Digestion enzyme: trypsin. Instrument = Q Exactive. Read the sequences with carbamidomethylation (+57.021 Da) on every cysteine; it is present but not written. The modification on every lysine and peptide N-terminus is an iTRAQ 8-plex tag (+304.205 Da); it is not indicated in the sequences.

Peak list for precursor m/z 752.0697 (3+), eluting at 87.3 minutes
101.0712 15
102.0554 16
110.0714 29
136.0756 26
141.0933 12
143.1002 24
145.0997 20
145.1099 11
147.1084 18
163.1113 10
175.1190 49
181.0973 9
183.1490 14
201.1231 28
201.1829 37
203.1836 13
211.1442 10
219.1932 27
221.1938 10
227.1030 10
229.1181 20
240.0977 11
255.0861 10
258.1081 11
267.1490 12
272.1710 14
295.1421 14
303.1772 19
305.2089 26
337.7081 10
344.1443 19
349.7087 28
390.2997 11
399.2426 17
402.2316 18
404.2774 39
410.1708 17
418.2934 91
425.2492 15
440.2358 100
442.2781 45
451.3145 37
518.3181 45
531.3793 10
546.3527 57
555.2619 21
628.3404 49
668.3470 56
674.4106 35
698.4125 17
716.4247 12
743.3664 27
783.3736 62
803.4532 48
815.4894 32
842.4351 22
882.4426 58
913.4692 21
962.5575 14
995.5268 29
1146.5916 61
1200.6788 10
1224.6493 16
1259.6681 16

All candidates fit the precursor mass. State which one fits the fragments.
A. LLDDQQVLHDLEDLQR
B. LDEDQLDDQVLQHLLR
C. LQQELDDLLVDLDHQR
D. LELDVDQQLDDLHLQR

Option: C; peptide: LQQELDDLLVDLDHQR. Matches (b and y ions) = 4 for A, 2 for B, 14 for C and 3 for D.

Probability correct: 99%
Assigned peaks: y1 at 175.12, y2 at 303.18, y3 at 440.24, y4 at 555.26, y5 at 668.35, y6 at 783.37, y7 at 882.44, y8 at 995.53, b1 at 418.29, b2 at 546.35, b3 at 674.41, b4 at 803.45, b7 at 1146.59, b8 at 1259.67, a1 at 390.30, int LD-CO at 201.12, int LD at 229.12, int QE-H2O at 240.10, int QE at 258.11, int LDD at 344.14, Imm-Q at 101.07, Imm-E at 102.06, Imm-H at 110.07